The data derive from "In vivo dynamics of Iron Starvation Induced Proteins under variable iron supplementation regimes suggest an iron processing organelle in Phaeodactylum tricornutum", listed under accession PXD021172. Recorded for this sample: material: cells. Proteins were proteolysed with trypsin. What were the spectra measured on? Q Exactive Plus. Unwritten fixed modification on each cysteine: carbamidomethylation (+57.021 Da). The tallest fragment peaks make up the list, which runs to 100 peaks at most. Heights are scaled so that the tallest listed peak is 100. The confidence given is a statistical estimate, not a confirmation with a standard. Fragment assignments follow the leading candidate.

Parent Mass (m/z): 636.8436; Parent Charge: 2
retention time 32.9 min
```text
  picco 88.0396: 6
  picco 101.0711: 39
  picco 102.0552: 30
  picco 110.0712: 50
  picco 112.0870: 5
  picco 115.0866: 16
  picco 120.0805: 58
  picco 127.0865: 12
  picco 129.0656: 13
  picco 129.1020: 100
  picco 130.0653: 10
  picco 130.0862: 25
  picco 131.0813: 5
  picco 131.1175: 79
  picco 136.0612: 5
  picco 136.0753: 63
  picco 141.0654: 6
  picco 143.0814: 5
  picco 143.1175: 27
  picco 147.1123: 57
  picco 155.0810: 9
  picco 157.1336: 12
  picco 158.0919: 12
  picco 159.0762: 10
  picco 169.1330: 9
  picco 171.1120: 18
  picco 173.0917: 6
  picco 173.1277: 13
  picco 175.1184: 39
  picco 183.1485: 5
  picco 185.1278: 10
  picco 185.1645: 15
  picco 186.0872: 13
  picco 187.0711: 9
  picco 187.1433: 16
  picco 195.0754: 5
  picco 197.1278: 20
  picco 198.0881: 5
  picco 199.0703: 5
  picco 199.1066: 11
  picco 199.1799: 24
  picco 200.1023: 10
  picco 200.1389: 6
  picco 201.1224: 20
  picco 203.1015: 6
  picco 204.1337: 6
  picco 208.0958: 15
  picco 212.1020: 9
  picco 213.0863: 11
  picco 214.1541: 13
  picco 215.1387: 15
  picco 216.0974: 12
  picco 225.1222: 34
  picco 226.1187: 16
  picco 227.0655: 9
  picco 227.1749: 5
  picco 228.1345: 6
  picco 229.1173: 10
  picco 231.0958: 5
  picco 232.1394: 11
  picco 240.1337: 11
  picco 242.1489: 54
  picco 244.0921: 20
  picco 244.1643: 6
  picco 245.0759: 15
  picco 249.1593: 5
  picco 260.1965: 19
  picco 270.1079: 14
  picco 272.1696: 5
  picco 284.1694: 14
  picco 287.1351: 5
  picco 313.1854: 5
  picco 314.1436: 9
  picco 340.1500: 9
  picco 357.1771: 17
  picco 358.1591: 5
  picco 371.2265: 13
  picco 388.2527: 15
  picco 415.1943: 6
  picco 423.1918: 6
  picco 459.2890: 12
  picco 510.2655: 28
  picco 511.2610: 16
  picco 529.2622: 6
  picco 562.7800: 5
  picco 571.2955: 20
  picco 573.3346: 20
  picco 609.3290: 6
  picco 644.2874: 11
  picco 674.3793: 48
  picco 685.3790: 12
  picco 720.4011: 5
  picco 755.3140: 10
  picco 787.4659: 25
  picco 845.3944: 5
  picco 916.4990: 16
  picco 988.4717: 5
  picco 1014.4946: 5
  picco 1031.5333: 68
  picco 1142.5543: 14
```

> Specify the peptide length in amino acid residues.
11 residues long.

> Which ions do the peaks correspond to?
- 147.1123: y1+
- 260.1965: y2+
- 388.2527: y3+
- 459.2890: y4+
- 573.3346: y5+
- 674.3793: y6+
- 787.4659: y7+
- 916.4990: y8+
- 1031.5333: y9+
- 242.1489: b2+
- 357.1771: b3+
- 129.1020: y1-H2O+
- 130.0862: y1-NH3+
- 371.2265: y3-NH3+
- 1014.4946: y9-NH3+
- 1142.5543: y10-NH3+
- 571.2955: y10-H2O++
- 225.1222: b2-NH3+
- 340.1500: b3-NH3+
- 214.1541: a2+
- 287.1351: int. TNA
- 313.1854: int. AQL
- 314.1436: int. NAQ
- 358.1591: int. DEL
- 415.1943: int. TNAQ
- 88.0396: imm. D
- 101.0711: imm. Q
- 102.0552: imm. E

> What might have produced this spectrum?
1. LQDELTNAQLK, probability 99%

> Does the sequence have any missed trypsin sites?
The peptide contains none.

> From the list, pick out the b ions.
b2 and b3.